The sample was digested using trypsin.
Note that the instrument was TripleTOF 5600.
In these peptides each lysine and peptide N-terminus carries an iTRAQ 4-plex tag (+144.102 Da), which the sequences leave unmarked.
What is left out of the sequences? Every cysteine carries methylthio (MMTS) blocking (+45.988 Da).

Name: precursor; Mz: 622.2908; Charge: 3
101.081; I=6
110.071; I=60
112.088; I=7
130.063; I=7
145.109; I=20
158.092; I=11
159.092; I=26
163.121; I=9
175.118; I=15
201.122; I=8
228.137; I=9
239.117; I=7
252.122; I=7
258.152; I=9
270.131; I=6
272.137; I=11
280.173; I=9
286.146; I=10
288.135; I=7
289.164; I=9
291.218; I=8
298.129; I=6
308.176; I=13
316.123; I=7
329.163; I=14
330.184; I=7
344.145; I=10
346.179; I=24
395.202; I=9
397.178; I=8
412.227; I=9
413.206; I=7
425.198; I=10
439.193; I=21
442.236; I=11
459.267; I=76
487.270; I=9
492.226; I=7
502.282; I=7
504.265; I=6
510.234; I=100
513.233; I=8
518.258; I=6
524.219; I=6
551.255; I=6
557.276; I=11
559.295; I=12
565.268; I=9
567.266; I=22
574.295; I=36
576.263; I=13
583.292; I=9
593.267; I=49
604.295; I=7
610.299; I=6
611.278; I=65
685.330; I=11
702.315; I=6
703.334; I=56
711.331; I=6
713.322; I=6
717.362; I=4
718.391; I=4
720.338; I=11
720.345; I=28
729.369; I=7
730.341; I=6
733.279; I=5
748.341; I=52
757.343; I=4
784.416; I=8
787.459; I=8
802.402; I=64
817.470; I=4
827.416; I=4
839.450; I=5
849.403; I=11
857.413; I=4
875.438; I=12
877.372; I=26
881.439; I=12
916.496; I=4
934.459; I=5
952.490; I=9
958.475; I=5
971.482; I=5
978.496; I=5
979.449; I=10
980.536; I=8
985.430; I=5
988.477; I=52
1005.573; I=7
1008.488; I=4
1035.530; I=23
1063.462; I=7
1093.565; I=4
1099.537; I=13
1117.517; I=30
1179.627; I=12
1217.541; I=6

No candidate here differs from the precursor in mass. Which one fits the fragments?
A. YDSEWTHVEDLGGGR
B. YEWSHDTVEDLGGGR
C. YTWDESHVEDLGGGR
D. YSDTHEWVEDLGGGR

D = YSDTHEWVEDLGGGR. Counting the matched b and y ions gives 10 for A, 9 for B, 9 for C and 17 for D.

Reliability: 0.99
Labelled peaks: [(510.234, "b3"), (459.267, "y5"), (611.278, "b4"), (802.402, "y8"), (110.071, "imm H"), (703.334, "y7"), (748.341, "b5"), (988.477, "y9"), (593.267, "b4-H2O"), (574.295, "y6"), (1117.517, "y10"), (159.092, "imm W"), (877.372, "b6"), (346.179, "y4"), (439.193, "b6²⁺"), (145.109, "whole tag"), (175.118, "y1"), (329.163, "y4-NH3"), (1099.537, "y10-H2O"), (308.176, "b1"), (685.330, "y7-H2O"), (272.137, "y3-NH3"), (442.236, "y5-NH3"), (557.276, "y6-NH3"), (158.092, "y1-NH3"), (720.338, "a5"), (344.145, "VED internal"), (289.164, "y3"), (395.202, "b2"), (280.173, "a1"), (112.088, "imm R-NH3"), (492.226, "b3-H2O"), (1063.462, "b7"), (730.341, "b5-H2O")]